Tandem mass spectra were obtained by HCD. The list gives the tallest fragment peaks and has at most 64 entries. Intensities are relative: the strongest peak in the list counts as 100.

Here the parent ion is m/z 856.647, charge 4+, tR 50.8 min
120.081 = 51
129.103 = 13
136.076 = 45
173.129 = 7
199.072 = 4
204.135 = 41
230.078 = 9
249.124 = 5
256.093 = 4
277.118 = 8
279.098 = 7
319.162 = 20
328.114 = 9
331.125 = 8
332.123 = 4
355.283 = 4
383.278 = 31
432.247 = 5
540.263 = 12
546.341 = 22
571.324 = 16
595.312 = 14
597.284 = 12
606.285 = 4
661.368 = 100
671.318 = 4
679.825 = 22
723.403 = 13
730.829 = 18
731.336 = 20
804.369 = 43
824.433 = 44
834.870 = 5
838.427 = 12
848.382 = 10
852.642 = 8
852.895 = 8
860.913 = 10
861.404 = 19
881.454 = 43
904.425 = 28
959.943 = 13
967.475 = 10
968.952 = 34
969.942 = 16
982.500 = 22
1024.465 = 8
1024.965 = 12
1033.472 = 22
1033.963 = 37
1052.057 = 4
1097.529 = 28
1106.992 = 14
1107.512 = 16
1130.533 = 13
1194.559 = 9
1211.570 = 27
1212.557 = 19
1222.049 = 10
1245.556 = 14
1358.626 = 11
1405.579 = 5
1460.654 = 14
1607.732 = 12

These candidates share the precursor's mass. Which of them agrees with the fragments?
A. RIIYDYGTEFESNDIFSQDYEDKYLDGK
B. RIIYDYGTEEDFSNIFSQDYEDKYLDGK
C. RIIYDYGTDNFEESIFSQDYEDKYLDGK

Candidate C, RIIYDYGTDNFEESIFSQDYEDKYLDGK. Counting the matched b and y ions gives 21 for A, 21 for B and 30 for C.

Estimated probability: 99%
Peaks accounted for: 204.14 (y2), 319.16 (y3), 432.25 (y4), 595.31 (y5), 723.40 (y6), 838.43 (y7), 967.48 (y8), 1130.53 (y9), 1245.56 (y10), 1460.65 (y12), 730.83 (y12++), 1607.73 (y13), 804.37 (y13++), 860.91 (y14++), 904.43 (y15++), 968.95 (y16++), 1033.47 (y17++), 1106.99 (y18++), 848.38 (y21+++), 383.28 (b3), 546.34 (b4), 661.37 (b5), 824.43 (b6), 881.45 (b7), 982.50 (b8), 1097.53 (b9), 1211.57 (b10), 606.29 (b10++), 1358.63 (b11), 679.83 (b11++), 129.10 (y1-H2O), 959.94 (y16-H2O++), 1024.47 (y17-H2O++), 1024.97 (y17-NH3++), 540.26 (b9-H2O++), 1194.56 (b10-NH3), 597.28 (b10-H2O++), 671.32 (b11-NH3++), 355.28 (a3), 230.08 (int DN), 249.12 (int FE-CO), 277.12 (int FE), 279.10 (int YD), 331.13 (int TDN), 120.08 (Imm-F), 136.08 (Imm-Y), 731.34 (y12++ isotope)